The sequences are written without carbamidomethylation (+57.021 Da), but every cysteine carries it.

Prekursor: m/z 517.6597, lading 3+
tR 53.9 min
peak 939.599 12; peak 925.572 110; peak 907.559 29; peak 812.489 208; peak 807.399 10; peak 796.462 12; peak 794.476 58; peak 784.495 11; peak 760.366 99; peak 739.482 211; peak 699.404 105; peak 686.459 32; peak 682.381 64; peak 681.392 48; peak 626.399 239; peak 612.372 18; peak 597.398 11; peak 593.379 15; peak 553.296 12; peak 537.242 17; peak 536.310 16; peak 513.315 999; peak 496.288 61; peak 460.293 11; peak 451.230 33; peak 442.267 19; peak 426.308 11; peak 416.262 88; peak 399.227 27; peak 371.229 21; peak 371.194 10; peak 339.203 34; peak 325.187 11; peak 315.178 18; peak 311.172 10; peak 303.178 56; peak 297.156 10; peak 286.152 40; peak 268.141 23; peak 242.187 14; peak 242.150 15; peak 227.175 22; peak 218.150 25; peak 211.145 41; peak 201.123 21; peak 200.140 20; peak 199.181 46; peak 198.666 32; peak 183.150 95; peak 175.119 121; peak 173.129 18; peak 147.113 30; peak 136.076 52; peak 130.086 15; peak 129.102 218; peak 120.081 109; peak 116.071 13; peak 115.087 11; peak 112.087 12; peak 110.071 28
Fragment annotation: y1 +R at 175.119, y2 +Q at 303.178, y3 +I at 416.262, y4 +P at 513.315, y5 +I at 626.399, y6 +I at 739.482, y8 +SL at 939.599, b2 +IK at 242.187, b3 +E at 371.229, b5 +IQ at 612.372, b6 +S at 699.404, b7 +L at 812.489, b8 +I at 925.572, y2-NH3 at 286.152, y4-NH3 at 496.288, b6-H2O at 681.392, b6-NH3 at 682.381, b7-H2O at 794.476, b8-H2O at 907.559, a7 at 784.495, SL-CO internal at 173.129, IP-CO internal at 183.150, LI-CO internal at 199.181, SL internal at 201.123, IP internal at 211.145, LI internal at 227.175, IQ internal at 242.150, PIQ internal at 339.203, EIQ internal at 371.194, IQSL internal at 442.267, R-NH3 immonium at 112.087
Top candidate: IKEIQSLIIPIQR [0.98]
Error: +1.1 ppm
Backbone bonds with an ion: 10 of 12

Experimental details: Sample organism: Schistosoma mansoni. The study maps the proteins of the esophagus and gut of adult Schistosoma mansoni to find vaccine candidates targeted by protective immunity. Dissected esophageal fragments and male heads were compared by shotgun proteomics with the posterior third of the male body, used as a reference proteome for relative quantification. Conditions of this sample: material: esophageal fragment; time: adult, 45 days after mouse infection. The protease used was trypsin.